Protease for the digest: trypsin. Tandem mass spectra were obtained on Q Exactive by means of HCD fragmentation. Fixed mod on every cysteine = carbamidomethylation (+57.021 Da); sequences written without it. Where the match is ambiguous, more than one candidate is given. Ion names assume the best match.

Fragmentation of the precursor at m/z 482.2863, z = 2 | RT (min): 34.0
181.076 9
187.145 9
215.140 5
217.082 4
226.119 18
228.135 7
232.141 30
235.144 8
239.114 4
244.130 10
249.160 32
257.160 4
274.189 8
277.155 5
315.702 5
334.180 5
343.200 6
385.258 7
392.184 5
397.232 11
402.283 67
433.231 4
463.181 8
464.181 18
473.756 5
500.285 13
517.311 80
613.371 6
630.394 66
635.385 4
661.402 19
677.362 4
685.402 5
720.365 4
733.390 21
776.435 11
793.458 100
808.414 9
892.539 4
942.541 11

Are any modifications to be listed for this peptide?
No, none to report.

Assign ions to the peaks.
y2 (274.189), y3 (402.283), y4 (517.311), y5 (630.394), y5 2+ (315.702), y6 (793.458), y6 2+ (397.232), b3 (334.180), y2-NH3 (257.160), y3-NH3 (385.258), y4-NH3 (500.285), y5-NH3 (613.371), y6-NH3 (776.435), int(DK) (244.130), int(YI-CO) (249.160), int(YI) (277.155), int(DKV) (343.200), int(YID) (392.184)

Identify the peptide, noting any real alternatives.
AVYIDKVR
ID confidence: 0.99

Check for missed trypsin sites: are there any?
Yes; the enzyme missed 1, after K6.

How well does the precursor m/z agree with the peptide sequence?
The m/z calculates to 482.2847, so the error is +3.2 ppm.

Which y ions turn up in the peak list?
y2, y3, y4, y5 and y6.